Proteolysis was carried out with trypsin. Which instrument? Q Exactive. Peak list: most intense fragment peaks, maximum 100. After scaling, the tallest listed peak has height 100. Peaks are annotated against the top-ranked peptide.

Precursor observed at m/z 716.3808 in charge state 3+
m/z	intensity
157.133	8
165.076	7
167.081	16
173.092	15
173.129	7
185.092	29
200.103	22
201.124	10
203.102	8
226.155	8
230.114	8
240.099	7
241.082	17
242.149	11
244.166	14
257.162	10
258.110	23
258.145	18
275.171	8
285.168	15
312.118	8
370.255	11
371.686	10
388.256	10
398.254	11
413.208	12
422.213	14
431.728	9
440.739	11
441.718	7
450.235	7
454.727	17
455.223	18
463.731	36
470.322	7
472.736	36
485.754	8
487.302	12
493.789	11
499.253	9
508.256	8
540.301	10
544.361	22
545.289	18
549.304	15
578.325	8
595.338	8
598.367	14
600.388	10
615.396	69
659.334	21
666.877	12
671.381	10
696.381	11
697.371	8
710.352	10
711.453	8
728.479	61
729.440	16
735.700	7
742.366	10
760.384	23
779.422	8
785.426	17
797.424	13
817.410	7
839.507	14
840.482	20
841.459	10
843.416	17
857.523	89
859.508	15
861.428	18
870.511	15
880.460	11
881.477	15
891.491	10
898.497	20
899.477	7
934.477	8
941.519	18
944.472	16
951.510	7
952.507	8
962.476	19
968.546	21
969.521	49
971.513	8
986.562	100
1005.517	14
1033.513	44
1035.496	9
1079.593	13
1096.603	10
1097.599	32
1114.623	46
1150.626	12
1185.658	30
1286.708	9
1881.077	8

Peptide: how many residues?
Peptide length = 19 residues.

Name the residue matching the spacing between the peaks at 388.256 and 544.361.
The observed gap, 156.105, agrees with the residue mass of arginine (R), 156.101.

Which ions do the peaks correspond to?
275.171 -> y2, 388.256 -> y3, 544.361 -> y4, 615.396 -> y5, 728.479 -> y6, 857.523 -> y7, 986.562 -> y8, 493.789 -> y8++, 1114.623 -> y9, 1185.658 -> y10, 1286.708 -> y11, 285.168 -> b2, 398.254 -> b3, 545.289 -> b4, 659.334 -> b6, 760.384 -> b7, 861.428 -> b8, 962.476 -> b9, 1033.513 -> b10, 257.162 -> y2-H2O, 258.145 -> y2-NH3, 598.367 -> y5-NH3, 711.453 -> y6-NH3, 839.507 -> y7-H2O, 968.546 -> y8-H2O, 1096.603 -> y9-H2O, 1097.599 -> y9-NH3, 549.304 -> y9-NH3++, 696.381 -> b7-CH4SO, 742.366 -> b7-H2O, 371.686 -> b7-H2O++, 797.424 -> b8-CH4SO, 843.416 -> b8-H2O, 422.213 -> b8-H2O++, 944.472 -> b9-H2O, 472.736 -> b9-H2O++, 969.521 -> b10-CH4SO, 508.256 -> b10-H2O++, 370.255 -> a3, 934.477 -> a9, 1005.517 -> a10, 173.092 -> internal-TA, 185.092 -> internal-TT-H2O, 200.103 -> internal-AQ, 203.102 -> internal-TT, 230.114 -> internal-QE-CO, 240.099 -> internal-QE-H2O, 242.149 -> internal-LQ, 258.110 -> internal-QE

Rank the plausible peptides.
QRLM[Oxidation]GGTTTAQEEIARLQK
Assignment confidence: 90%
Could also be: RQLM[Oxidation]GGTTTAQEEIARLQK, 10%

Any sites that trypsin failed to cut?
The peptide has 2, after R2 and R16.

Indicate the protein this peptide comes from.
OmpA-like domain-containing protein (NITMOv2_2507, A0A0K2GD97), residues 202 to 220.